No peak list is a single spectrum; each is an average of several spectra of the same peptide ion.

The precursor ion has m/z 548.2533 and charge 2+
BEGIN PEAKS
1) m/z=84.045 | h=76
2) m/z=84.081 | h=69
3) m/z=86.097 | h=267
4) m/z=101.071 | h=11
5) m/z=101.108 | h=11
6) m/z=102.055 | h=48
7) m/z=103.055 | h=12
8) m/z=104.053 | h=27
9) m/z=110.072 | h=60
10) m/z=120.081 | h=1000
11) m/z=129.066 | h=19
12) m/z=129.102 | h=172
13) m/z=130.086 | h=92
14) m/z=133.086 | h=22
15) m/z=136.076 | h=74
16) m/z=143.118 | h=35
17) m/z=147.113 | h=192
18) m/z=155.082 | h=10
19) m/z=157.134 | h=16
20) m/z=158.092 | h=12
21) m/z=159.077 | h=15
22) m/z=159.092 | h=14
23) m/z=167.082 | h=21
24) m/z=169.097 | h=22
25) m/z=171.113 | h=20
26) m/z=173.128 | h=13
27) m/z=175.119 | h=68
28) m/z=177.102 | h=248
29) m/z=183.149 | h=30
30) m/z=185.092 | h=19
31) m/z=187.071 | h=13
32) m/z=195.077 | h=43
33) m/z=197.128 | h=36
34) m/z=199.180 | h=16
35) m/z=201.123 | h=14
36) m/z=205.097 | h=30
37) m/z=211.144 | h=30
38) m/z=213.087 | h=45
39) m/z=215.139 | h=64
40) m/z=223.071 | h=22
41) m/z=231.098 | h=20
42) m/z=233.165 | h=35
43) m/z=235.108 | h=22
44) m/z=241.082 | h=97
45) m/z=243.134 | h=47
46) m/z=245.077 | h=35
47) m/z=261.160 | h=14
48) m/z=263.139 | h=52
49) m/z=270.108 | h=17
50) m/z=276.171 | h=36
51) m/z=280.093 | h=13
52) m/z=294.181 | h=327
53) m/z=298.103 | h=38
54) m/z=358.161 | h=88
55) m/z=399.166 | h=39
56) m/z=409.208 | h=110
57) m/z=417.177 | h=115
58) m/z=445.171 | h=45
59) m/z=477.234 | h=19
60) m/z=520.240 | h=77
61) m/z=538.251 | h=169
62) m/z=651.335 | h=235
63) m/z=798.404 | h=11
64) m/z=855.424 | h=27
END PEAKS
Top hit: E(pyro)EGFIEDFK
Confidence: very high
Other possibilities: none in contention
Molecular formula: C51H70N10O17; Theoretical neutral mass: 1094.4920 Da; Explained intensity: 83%; Bonds covered: 7 of 8; Organism: Escherichia coli; Residues whose order the peaks leave open: E1-E2
Identified fragments: 120.081 = immonium F; 294.181 = y2; 86.097 = immonium L/I; 177.102 = int. GF-CO; 651.335 = y5; 147.113 = y1; 129.102 = y1-H2O; 538.251 = y4; 417.177 = a4; 409.208 = y3; 241.082 = b2; 130.086 = y1-NH3; 358.161 = int. IED; 520.240 = y4-H2O; 84.045 = a1; 84.081 = immonium K-NH3; 215.139 = int. IE-CO; 102.055 = immonium E; 243.134 = int. IE; 445.171 = b4; 213.087 = a2; 298.103 = b3; 276.171 = y2-H2O; 245.077 = int. ED; 233.165 = int. FI-CO; 205.097 = int. GF; 855.424 = y7; 223.071 = b2-H2O; 270.108 = a3; 159.077 = int. EG-CO; 261.160 = int. FI; 187.071 = int. EG; 280.093 = b3-H2O; 798.404 = y6; 101.108 = immonium K

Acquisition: The sample is from Escherichia coli. Ions fragmented via HCD.